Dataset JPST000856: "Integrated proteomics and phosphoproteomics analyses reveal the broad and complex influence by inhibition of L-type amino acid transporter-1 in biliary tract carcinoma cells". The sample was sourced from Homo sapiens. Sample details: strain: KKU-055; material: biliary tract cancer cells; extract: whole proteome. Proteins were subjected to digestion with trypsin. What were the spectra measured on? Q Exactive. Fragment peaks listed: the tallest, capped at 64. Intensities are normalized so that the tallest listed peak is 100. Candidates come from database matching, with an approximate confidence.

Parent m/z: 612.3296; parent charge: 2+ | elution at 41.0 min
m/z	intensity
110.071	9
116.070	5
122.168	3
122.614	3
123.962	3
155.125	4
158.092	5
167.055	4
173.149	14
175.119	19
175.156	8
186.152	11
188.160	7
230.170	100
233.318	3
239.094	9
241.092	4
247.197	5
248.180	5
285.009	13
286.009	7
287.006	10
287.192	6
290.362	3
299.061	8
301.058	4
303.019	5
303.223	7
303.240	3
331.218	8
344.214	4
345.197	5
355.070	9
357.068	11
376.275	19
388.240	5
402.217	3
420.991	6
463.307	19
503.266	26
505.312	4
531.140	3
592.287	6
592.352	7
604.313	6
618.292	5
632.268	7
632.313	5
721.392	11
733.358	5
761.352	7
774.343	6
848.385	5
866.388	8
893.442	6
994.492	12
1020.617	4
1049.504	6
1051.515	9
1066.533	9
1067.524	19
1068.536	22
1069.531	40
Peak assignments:
mz,ion
376.275,y_1 +K[TMT6plex]
463.307,y_2 +S
592.352,y_3 +E
721.392,y_4 +E
893.442,y_6 +GD
331.218,b_1 +[TMT6plex]-T
388.240,b_2 +G
503.266,b_3 +D
632.313,b_4 +E
761.352,b_5 +E
848.385,b_6 +S
303.223,a_1
604.313,a_4
733.358,a_5
230.170,intact tag
Call: [TMT6plex]-TGDEESK[TMT6plex]
Posterior probability: 99%
Other candidates: none close
Modified residues: a TMT 6/10/11-plex tag on the N-terminus and a TMT 6/10/11-plex tag on K7; Formula: C45[13C]8H88N10[15N]2O20; Monoisotopic mass: 1222.6447 Da; Error: -0.0 ppm; Protein: ATPase family AAA domain-containing protein 5 (ATAD5, Q96QE3); Location: 1606-1612; Species: Homo sapiens; Precursor neutral mass: 1222.645 Da; Residues the ladder does not order: none